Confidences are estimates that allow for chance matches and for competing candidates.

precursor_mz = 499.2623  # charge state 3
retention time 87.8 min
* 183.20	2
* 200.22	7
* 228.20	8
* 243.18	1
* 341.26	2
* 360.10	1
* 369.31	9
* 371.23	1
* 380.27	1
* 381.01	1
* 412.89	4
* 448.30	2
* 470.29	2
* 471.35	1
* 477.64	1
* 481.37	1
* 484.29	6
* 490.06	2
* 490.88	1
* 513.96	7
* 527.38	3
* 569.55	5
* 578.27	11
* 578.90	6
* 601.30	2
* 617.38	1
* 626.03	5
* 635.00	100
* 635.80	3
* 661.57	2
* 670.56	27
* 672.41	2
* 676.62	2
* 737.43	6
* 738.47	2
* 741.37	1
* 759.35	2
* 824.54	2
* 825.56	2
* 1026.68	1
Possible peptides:
- (cam)-VAIEMASPLGWHK | highly likely
Mods: carbamidomethylation on the N-terminus | Formula: C68H106N18O18S | Calculated monoisotopic mass: 1494.7653 Da | Bonds covered: 7 of 12 | Stretches of unproven order: E4-M5, P8-L9, G10-K13
Matched peaks:
* 183.20	2 ?
* 200.22	7 a2
* 228.20	8 b2
* 243.18	1 ?
* 341.26	2 b3
* 360.10	1 ?
* 369.31	9 y6^2
* 371.23	1 ?
* 380.27	1 ?
* 381.01	1 ?
* 412.89	4 y7^2
* 448.30	2 ?
* 470.29	2 ?
* 471.35	1 ?
* 477.64	1 ?
* 481.37	1 ?
* 484.29	6 ?
* 490.06	2 ?
* 490.88	1 ?
* 513.96	7 ?
* 527.38	3 y4
* 569.55	5 y10-H2O^2
* 578.27	11 y10^2
* 578.90	6 ?
* 601.30	2 b5
* 617.38	1 ?
* 626.03	5 y11-H2O^2
* 635.00	100 y11^2
* 635.80	3 ?
* 661.57	2 ?
* 670.56	27 y12^2
* 672.41	2 b6
* 676.62	2 ?
* 737.43	6 y6
* 738.47	2 y6 13C
* 741.37	1 ?
* 759.35	2 ?
* 824.54	2 ?
* 825.56	2 ?
* 1026.68	1 ?

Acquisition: Source organism: Staphylococcus aureus subsp. aureus str. Newman. Experimental condition: strain: Newman; material: cells; medium: chemically defined medium without methionine; treatment: methionine addition after methionine deprivation; dose: 10 mM methionine; time: 60 min after methionine addition; method: Orbitrap Elite, label-free. Proteins were proteolysed with trypsin. How were the ions fragmented? By CID. The fragment scans are low resolution (about ±0.5 m/z).